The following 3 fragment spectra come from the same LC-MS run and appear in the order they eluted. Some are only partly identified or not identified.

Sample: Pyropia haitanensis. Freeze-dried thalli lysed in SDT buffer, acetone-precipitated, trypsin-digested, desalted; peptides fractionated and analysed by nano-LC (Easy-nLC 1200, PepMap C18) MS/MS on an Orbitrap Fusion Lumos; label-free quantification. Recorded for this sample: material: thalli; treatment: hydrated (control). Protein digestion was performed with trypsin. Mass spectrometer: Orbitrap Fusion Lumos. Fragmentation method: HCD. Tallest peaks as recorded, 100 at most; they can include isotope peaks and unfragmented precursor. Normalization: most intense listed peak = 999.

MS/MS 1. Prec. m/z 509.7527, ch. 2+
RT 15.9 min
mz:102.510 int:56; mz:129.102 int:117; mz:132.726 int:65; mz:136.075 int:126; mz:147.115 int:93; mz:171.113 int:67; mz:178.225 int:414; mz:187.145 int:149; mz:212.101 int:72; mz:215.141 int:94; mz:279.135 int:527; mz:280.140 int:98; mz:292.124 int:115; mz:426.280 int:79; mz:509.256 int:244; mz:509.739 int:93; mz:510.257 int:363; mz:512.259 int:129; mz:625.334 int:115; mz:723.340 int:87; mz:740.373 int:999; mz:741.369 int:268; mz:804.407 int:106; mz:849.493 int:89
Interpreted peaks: y(2) (279.14), b(5) (512.26), b(6) (625.33), b(7) (740.37), b(7)-NH3 (723.34), immonium Y (136.08), y(2) M+1 (280.14), b(7) M+1 (741.37)
Peptide: RPGSNIDPY (confidence 70%) or something unlisted (confidence 30%)

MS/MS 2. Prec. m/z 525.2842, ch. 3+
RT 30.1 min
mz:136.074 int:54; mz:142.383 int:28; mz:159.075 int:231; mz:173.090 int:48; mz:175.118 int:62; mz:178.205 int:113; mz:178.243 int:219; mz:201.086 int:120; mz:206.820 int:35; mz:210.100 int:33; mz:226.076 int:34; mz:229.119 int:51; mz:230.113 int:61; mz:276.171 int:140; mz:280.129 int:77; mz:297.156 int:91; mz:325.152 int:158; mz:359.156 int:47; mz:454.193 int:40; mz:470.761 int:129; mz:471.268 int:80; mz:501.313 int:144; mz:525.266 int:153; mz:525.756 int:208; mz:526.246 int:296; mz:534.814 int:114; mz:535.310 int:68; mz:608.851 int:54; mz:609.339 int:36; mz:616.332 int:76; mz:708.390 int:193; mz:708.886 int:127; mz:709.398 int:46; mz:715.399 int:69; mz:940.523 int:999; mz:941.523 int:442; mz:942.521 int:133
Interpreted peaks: y(1) (175.12), y(5) (616.33), y(6) (715.40), y(8) (940.52), y(8)^2 (470.76), y(9)^2 (534.81), y(12)^2 (708.39), b(2) (159.08), b(3) (230.11), b(4) (359.16), internal-AE-CO (173.09), internal-AE (201.09), internal-VD[Methyl] (229.12), internal-FK (276.17), y(8)^2 M+1 (471.27), y(12)^2 M+1 (708.89), y(8) M+1 (941.52), y(8) M+2 (942.52)
Peptide: SAAEFKPQVD[Methyl]VNVR (confidence 75%) or SAAEFKPQVDVNVR[Methyl] (confidence 5%) or something unlisted (confidence 20%)
These differ only in where the modification sits.

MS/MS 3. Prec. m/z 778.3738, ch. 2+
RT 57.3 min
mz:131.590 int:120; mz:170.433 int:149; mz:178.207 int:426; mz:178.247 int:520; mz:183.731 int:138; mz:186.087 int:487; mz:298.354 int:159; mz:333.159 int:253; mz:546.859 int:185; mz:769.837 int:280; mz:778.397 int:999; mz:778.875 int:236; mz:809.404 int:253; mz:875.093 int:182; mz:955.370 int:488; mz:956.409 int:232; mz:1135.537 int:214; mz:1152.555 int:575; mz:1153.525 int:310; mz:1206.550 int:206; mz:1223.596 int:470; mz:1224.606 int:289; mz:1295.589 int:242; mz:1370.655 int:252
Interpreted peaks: y(7) (809.40), y(10) (1152.56), y(11) (1223.60), y(12) (1370.66), b(2) (186.09), b(3) (333.16), b(9) (955.37), b(12) (1295.59), y(10)-NH3 (1135.54), y(11)-NH3 (1206.55), y(11) M+1 (1224.61)
Peptide: ANFADEVADILNNK + a sodium ion in place of a proton (+21.982 Da) (site open) (confidence 40%) or something unlisted (confidence 60%)